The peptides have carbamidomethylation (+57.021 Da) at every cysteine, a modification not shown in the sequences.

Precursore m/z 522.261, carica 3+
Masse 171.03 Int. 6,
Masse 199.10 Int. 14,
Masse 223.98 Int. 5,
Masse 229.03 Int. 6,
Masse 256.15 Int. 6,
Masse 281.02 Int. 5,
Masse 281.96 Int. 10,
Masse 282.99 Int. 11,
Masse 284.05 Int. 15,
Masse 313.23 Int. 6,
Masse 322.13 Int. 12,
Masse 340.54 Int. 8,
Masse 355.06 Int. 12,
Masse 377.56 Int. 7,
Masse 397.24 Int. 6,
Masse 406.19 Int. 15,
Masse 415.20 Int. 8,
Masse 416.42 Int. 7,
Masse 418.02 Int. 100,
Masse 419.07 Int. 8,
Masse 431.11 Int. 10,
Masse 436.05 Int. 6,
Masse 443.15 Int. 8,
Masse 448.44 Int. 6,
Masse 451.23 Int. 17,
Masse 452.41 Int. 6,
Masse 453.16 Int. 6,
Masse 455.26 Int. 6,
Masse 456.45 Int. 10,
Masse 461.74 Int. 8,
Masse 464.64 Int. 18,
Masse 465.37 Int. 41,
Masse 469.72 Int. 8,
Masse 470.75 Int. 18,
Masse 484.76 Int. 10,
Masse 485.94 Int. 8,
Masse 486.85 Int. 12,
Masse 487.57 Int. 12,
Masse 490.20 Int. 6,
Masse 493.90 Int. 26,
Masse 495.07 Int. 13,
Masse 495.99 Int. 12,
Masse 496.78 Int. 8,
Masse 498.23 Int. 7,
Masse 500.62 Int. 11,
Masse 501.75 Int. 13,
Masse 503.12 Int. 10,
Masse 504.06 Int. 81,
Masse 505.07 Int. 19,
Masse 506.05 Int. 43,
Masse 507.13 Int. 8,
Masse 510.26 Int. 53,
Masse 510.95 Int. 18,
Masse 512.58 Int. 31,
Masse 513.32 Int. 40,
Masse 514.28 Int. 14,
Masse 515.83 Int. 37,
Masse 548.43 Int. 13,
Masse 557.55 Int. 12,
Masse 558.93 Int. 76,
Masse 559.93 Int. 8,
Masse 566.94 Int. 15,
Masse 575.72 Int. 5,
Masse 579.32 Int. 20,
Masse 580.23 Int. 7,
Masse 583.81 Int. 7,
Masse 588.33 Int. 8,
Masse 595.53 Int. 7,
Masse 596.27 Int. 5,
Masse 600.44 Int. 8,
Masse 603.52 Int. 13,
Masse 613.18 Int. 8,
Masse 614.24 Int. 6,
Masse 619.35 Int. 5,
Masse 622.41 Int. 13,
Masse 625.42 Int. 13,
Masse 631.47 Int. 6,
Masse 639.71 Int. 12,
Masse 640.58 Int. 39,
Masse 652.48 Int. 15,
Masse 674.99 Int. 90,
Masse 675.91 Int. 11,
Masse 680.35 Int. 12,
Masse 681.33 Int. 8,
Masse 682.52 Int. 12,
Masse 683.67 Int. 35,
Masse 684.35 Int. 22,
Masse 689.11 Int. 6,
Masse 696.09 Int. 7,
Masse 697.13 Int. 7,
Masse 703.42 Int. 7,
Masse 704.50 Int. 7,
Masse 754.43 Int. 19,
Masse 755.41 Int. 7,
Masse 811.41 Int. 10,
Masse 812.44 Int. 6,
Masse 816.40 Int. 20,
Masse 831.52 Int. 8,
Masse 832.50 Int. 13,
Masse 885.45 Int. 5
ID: VVSEPIEMTQEFR 99%
Elemental formula: C68H109N17O23S; Bonds covered: 9 of 12; Measured neutral mass: 1563.761 Da
Explained peaks: y10++ at 640.58 | y11++ at 683.67 | b9++ at 493.90 | y4+ at 579.32 | b7+ at 754.43 | y7++ at 470.75 | y3+ at 451.23 | y6++ at 406.19 | b2+ at 199.10 | b6+ at 625.42 | b11++ at 622.41 | y2+ at 322.13 | y5+ at 680.35 | y6+ at 811.41 | b4+ at 415.20 | b7+ isotope at 755.41 | y4+ isotope at 580.23 | y3+ isotope at 452.41 | y6+ isotope at 812.44 | b8+ at 885.45

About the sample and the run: The digest was prepared with trypsin. The technique used to fragment the peptides was CID. Expect fragment mass errors of up to 0.5 m/z.